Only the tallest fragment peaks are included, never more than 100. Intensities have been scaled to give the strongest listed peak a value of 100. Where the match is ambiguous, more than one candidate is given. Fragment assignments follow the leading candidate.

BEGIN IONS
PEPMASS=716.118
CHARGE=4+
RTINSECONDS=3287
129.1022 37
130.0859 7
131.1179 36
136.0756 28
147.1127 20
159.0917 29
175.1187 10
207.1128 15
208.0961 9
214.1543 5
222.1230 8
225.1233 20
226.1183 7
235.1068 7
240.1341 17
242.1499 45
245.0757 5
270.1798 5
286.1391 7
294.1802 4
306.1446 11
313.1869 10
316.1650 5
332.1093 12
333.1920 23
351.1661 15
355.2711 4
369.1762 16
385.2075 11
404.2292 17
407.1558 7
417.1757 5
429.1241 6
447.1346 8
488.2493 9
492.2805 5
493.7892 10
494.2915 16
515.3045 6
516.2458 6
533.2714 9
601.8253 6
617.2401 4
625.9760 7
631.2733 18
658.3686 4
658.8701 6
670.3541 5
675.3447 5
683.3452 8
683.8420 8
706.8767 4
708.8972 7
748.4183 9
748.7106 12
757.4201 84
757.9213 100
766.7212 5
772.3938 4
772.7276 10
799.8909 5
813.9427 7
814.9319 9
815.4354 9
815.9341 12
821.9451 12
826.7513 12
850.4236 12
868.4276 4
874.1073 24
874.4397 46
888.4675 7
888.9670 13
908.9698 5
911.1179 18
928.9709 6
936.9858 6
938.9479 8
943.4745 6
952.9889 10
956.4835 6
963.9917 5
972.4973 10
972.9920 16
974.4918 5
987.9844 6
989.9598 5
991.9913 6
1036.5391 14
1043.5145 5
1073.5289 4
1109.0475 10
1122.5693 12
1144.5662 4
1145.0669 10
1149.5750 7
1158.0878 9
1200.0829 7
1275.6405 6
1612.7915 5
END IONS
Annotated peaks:
147.1127,y1
333.1920,y2
404.2292,y3
533.2714,y4
821.9451,y13^2
936.9858,y15^2
972.4973,y16^2
1036.5391,y17^2
1122.5693,y19^2
748.7106,y19^3
1158.0878,y20^2
772.3938,y20^3
826.7513,y21^3
850.4236,y22^3
874.1073,y23^3
242.1499,b2
313.1869,b3
675.3447,b7
129.1022,y1-18
130.0859,y1-17
316.1650,y2-17
516.2458,y4-17
963.9917,y16-17^2
1149.5750,y20-17^2
225.1233,b2-17
928.9709,b17-17^2
214.1543,a2
306.1446,internal AAY
407.1558,internal YAGD
136.0756,immonium Y
159.0917,immonium W
772.7276,y20^3 isotope
874.4397,y23^3 isotope
972.9920,y16^2 isotope
Candidate peptides:
1. LQAAYAGDKADDIQKRENEVLEAWK [confident, 99%]
Mods: none | Molecular formula: C125H197N35O42 | Share of listed intensity explained: 41% | Cleavages seen: 14 of 24 | Species: Homo sapiens

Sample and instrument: Organism: Homo sapiens. Conditions of this sample: clinical group: histologically normal; time: fetal; material: ovary; extract: basic reversed-phase peptide fractionation; method: basic reversed-phase fractionation, LTQ Orbitrap Elite; fraction: 06. The sample was digested using trypsin. Fragmentation technique: HCD.